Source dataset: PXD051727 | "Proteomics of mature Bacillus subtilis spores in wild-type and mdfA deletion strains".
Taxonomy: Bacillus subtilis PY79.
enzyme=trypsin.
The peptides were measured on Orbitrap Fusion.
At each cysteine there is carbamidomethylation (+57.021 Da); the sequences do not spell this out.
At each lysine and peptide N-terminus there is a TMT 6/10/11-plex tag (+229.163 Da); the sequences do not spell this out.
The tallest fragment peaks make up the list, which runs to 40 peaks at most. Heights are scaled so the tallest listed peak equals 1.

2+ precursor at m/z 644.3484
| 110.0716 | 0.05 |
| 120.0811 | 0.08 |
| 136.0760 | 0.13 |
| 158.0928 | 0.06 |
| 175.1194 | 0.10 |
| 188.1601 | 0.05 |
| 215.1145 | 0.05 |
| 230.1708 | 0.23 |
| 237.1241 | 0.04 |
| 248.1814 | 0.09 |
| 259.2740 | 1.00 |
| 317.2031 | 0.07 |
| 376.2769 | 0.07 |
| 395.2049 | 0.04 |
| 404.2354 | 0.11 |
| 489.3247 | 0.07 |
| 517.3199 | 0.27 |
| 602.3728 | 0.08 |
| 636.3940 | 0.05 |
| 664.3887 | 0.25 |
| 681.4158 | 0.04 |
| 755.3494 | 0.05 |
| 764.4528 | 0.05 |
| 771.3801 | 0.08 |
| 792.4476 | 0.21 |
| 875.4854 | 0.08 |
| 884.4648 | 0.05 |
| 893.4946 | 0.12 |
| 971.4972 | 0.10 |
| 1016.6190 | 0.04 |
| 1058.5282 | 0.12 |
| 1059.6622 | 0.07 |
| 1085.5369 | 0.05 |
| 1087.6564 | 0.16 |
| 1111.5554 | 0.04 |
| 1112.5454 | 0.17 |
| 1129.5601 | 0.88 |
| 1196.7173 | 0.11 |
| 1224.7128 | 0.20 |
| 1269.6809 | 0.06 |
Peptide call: SSLFQTYGR
Estimated probability: 0.99
Close rivals: -
Mods: only the fixed ones | Molecular formula: C55[13C]4H91N14[15N]O17 | Monoisotopic mass: 1286.6822 Da | Mass error: +0.0 ppm | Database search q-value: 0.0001 | Protein match: Acetylornithine aminotransferase (argD, P36839) | Location: 2-10 | Organism: Bacillus subtilis | Residues whose order the peaks leave open: Y7-G8
What each peak is:
120.08 imm. F
136.08 imm. Y
158.09 y1-NH3
175.12 y1
215.11 y2-NH3
230.17 whole tag
317.20 b1
395.20 y3
404.24 b2
489.32 a3
517.32 b3
636.39 a4
664.39 b4
764.45 a5
771.38 y6
792.45 b5
875.49 b6-H2O
884.46 y7
893.49 b6
971.50 y8